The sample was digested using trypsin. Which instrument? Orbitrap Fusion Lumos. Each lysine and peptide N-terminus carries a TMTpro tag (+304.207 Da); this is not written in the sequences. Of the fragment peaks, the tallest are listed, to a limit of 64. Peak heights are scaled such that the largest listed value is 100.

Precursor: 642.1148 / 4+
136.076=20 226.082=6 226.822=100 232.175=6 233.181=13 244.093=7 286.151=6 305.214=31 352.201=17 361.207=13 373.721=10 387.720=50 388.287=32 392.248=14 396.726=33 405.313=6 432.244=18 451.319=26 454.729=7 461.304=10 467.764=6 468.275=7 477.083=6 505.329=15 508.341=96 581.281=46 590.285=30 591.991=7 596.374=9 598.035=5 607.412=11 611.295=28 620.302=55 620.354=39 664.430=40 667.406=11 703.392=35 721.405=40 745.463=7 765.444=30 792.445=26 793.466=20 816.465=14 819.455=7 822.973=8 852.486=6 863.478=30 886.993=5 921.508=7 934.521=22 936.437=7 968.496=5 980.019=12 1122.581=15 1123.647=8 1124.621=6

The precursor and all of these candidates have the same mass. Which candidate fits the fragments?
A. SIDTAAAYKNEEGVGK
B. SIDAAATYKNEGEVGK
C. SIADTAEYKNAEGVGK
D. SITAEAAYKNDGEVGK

A, SIDTAAAYKNEEGVGK.

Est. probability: 99%
Peak identities: 136.076 imm Y; 226.082 int(NE-H2O); 244.093 int(NE); 305.214 whole tag; 392.248 b1; 451.319 y1; 505.329 b2; 508.341 y2; 596.374 int(YK); 607.412 y3; 620.354 b3; 664.430 y4; 667.406 int(AYK); 703.392 b4-H2O; 721.405 b4; 765.444 b9²⁺; 792.445 b5; 793.466 y5; 816.465 y9²⁺; 863.478 b6; 886.993 b11²⁺; 934.521 b7; 980.019 b13²⁺